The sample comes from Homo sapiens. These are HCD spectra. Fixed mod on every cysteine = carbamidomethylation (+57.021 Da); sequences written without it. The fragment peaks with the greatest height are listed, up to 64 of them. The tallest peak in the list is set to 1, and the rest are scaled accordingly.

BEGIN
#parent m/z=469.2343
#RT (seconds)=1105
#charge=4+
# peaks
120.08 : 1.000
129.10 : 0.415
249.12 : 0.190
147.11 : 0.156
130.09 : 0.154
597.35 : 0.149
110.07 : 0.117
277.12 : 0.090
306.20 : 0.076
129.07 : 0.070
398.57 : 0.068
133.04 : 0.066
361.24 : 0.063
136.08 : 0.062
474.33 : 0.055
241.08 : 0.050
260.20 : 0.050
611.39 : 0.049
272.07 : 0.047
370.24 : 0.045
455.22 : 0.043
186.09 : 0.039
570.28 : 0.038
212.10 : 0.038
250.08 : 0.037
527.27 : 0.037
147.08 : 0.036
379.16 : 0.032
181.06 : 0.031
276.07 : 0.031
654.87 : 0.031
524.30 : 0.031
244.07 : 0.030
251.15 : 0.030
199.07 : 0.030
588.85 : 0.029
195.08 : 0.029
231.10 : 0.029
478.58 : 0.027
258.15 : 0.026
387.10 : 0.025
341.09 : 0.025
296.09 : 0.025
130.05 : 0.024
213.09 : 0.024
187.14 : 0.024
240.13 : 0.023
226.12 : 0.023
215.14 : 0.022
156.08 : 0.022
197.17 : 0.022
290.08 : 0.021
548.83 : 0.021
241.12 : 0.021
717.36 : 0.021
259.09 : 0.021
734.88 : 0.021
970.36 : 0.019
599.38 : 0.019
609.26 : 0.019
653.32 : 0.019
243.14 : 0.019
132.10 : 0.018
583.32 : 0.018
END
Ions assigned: y1 (147.11), y2 (260.20), y3 (361.24), y4 (474.33), y5 (611.39), y5^2 (306.20), y6^2 (370.24), y9^2 (548.83), y10^2 (597.35), y10^3 (398.57), y11^2 (654.87), y12^2 (734.88), b2 (277.12), y1-18 (129.10), y1-17 (130.09), a2 (249.12), internal IT-28 (187.14), internal PN (212.10), internal DP (213.09), internal IT (215.14), internal EE-28 (231.10), internal EE-18 (241.08), internal HI (251.15), internal EE (259.09), internal EC-18 (272.07), internal CD (276.07), internal EC (290.08), internal DPNK (455.22), internal PNKDK (583.32), imm H (110.07), imm F (120.08), imm C(cam) (133.04)
Match: FEECDPNKDKHITLK - very high, 99%
Mods: only the fixed ones | Calculated mass: 1872.9040 Da | Error: +2.2 ppm | Intensity explained: 78% | Cleavages seen: 11 of 14 | Protein match: SPARC-like protein 1 (SPARCL1, Q14515) | Observed mass: 1872.908 Da | Residues the ladder does not order: F1-E2, N7-D9